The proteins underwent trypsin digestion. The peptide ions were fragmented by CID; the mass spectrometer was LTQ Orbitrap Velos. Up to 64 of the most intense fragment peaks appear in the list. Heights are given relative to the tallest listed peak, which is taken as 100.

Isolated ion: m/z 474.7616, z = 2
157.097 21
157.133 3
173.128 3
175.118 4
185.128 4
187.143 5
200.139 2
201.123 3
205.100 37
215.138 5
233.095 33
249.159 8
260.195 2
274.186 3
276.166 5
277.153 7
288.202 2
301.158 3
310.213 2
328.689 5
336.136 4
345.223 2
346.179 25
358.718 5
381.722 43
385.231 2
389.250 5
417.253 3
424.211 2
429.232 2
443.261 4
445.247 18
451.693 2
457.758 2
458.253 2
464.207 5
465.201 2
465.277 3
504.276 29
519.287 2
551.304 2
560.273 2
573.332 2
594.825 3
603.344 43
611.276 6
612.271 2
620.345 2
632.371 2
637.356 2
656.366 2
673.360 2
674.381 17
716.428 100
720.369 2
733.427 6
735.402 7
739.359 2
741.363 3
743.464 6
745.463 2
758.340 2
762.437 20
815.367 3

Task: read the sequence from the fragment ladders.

A precursor at m/z 474.7616 with charge 2+ means a neutral mass of 947.509 Da.

Starting from water plus a proton (19.018), the y series reads from the C-terminus:
y1 175.118: +156.100 = R
y2 276.166: +101.048 = T
y3 389.250: +113.084 = L/I
y4 504.276: +115.026 = possibly D
y5 603.344: +99.068 = V
y6 716.428: +113.084 = L/I
What is left from the last y ion to MH+: 232.09 = a gap that could be M + T

Stepping through the b ions from the N-terminus, beginning from a proton (1.007):
b2 233.095: +232.088 = a gap that could be M + T
b3 346.179: +113.084 = L/I
b4 445.247: +99.068 = V
b5 560.273: +115.026 = possibly D
b6 673.360: +113.087 = L/I
Gap from the last b ion to MH+ - H2O: 257.15 = a gap that could be E + K, or R + T

Putting the steps together: {232.088}LV{115.026}LTR. This is not a full sequence. Each L may be isoleucine.

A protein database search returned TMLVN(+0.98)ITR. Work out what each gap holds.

The gap of 232.088 is TM, calculated 232.088.
The gap of 115.026 is N(+0.98), calculated 115.027.
The peptide's calculated mass is 947.511 Da.

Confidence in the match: confident
Ion assignments: {"y1 +R": 175.118, "y2 +T": 276.166, "y3 +I": 389.250, "y4 +N(+0.98)": 504.276, "y5 +V": 603.344, "y6 +L": 716.428, "y6²⁺": 358.718, "b2 +TM": 233.095, "b3 +L": 346.179, "b4 +V": 445.247, "b5 +N(+0.98)": 560.273, "b6 +I": 673.360, "a2": 205.100, "a4": 417.253, "IT-CO internal": 187.143, "IT internal": 215.138, "VN(+0.98)IT internal": 429.232}